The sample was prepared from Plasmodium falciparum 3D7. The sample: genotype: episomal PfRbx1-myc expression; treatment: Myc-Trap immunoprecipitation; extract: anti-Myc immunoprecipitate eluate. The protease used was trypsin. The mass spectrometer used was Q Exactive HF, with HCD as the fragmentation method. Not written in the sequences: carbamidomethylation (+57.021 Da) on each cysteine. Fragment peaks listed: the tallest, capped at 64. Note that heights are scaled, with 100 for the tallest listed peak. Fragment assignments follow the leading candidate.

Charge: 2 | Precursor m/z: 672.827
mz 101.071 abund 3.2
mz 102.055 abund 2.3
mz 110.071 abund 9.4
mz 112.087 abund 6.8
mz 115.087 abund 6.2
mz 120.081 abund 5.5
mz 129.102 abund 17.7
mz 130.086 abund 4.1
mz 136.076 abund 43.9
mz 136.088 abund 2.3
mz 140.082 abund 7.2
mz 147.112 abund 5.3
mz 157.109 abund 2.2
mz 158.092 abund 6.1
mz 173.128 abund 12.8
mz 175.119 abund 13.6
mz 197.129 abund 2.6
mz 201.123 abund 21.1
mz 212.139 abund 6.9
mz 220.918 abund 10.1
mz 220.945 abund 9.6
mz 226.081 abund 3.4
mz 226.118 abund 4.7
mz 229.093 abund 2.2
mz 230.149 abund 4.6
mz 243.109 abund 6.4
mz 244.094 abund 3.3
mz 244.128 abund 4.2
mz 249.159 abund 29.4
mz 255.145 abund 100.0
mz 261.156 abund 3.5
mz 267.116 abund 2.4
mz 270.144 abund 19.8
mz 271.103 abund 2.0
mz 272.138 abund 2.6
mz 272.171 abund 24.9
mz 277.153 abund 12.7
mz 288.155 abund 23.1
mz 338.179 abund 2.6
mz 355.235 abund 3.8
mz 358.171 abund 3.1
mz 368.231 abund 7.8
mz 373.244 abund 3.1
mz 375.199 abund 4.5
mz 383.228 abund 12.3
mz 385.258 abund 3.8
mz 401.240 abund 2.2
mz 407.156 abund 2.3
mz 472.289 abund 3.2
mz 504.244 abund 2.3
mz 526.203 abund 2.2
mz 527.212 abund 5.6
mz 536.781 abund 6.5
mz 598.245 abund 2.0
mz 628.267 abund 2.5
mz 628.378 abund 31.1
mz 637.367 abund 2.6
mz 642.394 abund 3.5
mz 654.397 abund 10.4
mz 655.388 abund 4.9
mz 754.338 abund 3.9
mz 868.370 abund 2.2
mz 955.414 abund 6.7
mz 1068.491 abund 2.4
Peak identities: 102.055 -> imm(E) | 129.102 -> y1-H2O | 130.086 -> y1-NH3 | 136.076 -> imm(Y) | 147.112 -> y1 | 244.128 -> y2-NH3 | 249.159 -> a2 | 261.156 -> y2 | 277.153 -> b2 | 358.171 -> y3-NH3 | 375.199 -> y3 | 407.156 -> int YEN | 504.244 -> y4 | 754.338 -> y6 | 868.370 -> y7 | 955.414 -> y8 | 1068.491 -> y9
Possible peptides: {"LYLSNSYENNK": "99%"}
PTMs: none
Molecular formula: C59H89N15O21
Intensity explained: 26%
Protein: Uncharacterized protein (PF3D7_1454200, Q8IKT7)
Order not fixed by the main ion series: L1-Y2, S6-Y7